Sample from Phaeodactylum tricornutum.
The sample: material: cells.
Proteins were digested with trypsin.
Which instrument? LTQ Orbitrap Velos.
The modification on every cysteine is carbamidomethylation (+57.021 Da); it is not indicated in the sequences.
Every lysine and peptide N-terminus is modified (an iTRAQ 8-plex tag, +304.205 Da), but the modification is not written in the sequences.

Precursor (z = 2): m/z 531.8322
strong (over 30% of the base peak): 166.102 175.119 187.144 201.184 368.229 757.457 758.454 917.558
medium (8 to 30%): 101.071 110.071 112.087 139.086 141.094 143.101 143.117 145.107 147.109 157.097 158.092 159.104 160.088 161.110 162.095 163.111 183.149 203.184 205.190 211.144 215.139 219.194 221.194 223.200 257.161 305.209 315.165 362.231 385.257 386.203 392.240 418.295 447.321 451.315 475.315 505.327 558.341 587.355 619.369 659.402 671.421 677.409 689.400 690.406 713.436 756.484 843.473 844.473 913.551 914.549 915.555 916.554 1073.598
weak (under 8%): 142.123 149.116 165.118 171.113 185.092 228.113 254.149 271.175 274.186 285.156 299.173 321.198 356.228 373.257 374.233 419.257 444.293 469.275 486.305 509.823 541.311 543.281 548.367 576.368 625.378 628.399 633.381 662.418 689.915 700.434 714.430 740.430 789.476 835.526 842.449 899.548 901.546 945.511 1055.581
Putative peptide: SLNAVVR - confident
Mods: only the fixed ones; Molecular formula: C39[13C]7H83N14[15N]O13; Precursor error: -0.1 ppm; Explained intensity: 18%; Bonds covered: 6 of 6; From protein: Uncharacterized protein (PTTT1_LOCUS773, A0A8J9WZX8); Protein positions: 68-74; Organism: Phaeodactylum tricornutum; Order not fixed by the main ion series: none
Peaks accounted for: 175.12 [y1], 619.37 [b3], 690.41 [b4], 158.09 [y1-NH3], 558.34 [y5], 392.24 [b1], 257.16 [y2-NH3], 671.42 [y6], 112.09 [R-NH3 immonium], 505.33 [b2], 541.31 [y5-NH3], 274.19 [y2], 444.29 [y4], 789.48 [b5], 373.26 [y3], 356.23 [y3-NH3]